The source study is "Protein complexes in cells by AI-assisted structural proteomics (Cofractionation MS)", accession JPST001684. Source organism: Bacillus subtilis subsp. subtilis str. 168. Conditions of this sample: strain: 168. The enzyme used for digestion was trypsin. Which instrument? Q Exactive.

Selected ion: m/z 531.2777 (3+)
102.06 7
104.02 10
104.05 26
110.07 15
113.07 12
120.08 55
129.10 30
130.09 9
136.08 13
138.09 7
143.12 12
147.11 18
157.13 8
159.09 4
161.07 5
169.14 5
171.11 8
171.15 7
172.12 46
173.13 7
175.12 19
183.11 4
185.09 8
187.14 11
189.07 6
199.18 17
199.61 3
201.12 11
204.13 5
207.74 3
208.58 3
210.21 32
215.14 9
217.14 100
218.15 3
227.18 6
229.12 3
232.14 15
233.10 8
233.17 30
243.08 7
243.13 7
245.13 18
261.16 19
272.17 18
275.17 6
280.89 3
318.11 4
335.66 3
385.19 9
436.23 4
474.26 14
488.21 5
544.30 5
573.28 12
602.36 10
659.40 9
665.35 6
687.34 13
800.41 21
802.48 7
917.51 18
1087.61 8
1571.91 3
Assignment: MIEMGIDSLKIEGR
Posterior probability: 0.99
Mods: none | Elemental formula: C67H118N18O22S2 | Error: +0.2 ppm | Matched intensity: 31% | Bonds covered: 8 of 13 | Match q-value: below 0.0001 | From protein: tRNA hydroxylation protein P1 (trhP1, O32034) | Protein positions: 255-268 | Neutral mass: 1590.811 Da
Identified fragments: 175.12 = y(1) +R; 232.14 = y(2) +G; 474.26 = y(4) +IE; 602.36 = y(5) +K; 802.48 = y(7) +SL; 917.51 = y(8) +D; 1087.61 = y(10) +GI; 544.30 = y(10) 2+; 245.13 = b(2) +MI; 665.35 = y(12)-H2O 2+; 217.14 = a(2); 318.11 = internal EMG; 102.06 = imm. E; 104.05 = imm. M